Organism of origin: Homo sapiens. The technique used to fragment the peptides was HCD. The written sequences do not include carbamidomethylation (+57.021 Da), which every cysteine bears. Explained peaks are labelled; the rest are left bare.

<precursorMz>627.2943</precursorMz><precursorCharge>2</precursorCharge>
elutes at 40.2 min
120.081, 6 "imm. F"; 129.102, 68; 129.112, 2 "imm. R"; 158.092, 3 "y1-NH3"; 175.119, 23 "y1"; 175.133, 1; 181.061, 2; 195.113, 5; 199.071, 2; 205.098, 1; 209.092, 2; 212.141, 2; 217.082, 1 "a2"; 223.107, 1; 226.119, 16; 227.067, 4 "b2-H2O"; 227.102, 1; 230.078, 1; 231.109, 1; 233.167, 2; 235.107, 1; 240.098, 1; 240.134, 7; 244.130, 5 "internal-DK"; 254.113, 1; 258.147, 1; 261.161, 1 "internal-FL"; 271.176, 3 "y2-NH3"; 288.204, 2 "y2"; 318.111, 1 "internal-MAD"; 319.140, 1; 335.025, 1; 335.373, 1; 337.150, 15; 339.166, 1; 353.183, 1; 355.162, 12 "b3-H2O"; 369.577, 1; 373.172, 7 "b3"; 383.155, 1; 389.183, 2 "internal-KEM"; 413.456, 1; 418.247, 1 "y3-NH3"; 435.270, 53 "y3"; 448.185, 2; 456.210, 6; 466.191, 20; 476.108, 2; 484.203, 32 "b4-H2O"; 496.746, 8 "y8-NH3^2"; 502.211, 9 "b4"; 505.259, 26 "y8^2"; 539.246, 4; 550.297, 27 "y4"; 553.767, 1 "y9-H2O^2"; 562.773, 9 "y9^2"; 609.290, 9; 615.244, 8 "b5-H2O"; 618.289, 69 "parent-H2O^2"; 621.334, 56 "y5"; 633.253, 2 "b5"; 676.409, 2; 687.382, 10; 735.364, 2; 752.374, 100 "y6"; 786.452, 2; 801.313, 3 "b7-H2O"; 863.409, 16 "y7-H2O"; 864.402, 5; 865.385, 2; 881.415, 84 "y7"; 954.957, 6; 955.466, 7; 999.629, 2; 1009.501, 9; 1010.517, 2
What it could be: {"EDKEMADFLR": 0.99}
Modified residues: none | Monoisotopic mass: 1252.5758 Da | Mass error: -1.4 ppm | Source protein: bMERB domain-containing protein 1 (BMERB1, Q96MC5) | Protein positions: 144-153 | Organism: Homo sapiens | Observed mass: 1252.574 Da